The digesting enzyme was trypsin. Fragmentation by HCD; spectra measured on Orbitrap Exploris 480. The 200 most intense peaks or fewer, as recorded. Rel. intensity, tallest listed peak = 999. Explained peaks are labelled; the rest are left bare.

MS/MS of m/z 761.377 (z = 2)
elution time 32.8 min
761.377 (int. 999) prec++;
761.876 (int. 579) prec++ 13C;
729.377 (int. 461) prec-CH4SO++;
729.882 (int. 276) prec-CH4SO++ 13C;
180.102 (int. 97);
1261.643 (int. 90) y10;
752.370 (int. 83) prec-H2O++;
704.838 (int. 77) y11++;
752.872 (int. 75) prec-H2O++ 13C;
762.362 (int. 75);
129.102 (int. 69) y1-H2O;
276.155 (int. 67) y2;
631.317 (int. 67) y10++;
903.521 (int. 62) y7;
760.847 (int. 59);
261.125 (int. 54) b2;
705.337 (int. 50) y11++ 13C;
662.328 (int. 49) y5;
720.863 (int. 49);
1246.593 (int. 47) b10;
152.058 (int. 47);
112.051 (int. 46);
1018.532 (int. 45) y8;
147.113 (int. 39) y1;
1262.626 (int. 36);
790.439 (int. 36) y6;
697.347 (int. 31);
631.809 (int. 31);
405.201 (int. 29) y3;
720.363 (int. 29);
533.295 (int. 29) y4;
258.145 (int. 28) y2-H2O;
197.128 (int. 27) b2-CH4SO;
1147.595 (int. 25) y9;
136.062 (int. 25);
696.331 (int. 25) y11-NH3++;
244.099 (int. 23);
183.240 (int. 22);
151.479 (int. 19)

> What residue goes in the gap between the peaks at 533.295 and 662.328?
The step is 129.033; glutamate (E) has residue mass 129.043 and matches it.

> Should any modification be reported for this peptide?
Yes. Reportable: oxidation on M2.

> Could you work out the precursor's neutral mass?
Evaluating 2 × (m/z − 1.00728) gives 1520.739 Da.

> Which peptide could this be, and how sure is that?
#1 LM[+15.9949]NEDIKEKEEK 99%

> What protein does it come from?
Energy-dependent translational throttle protein EttA (ettA, A0A6N2RKV7, Bacteroides intestinalis), residues 308 to 319.